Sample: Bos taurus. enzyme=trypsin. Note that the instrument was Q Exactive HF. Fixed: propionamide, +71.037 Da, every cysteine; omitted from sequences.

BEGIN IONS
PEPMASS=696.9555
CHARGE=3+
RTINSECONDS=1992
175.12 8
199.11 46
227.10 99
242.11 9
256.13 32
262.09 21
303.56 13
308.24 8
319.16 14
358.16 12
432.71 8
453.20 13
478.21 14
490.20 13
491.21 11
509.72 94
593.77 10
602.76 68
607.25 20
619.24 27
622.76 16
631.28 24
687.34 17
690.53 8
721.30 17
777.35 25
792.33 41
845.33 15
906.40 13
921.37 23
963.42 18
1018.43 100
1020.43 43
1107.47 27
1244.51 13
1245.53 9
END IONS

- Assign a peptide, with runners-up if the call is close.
  SCVEEPEPEPEATEGDGDK (confident, 99%)

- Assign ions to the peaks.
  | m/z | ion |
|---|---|
| 199.11 | int(EP-CO) |
| 227.10 | int(EP) |
| 262.09 | b2 |
| 319.16 | y3 |
| 358.16 | int(VEE) |
| 453.20 | int(EPEP) |
| 490.20 | b4 |
| 491.21 | y5 |
| 509.72 | y10 2+ |
| 619.24 | b5 |
| 622.76 | y12 2+ |
| 721.30 | y7 |
| 792.33 | y8 |
| 845.33 | b7 |
| 921.37 | y9 |
| 1018.43 | y10 |
| 1244.51 | y12 |
Probable second peptide in the scan: MGPSGGEGLECER (2+), giving y1 175.12, y4 607.25, y6 777.35, y8 963.42, y10 1107.47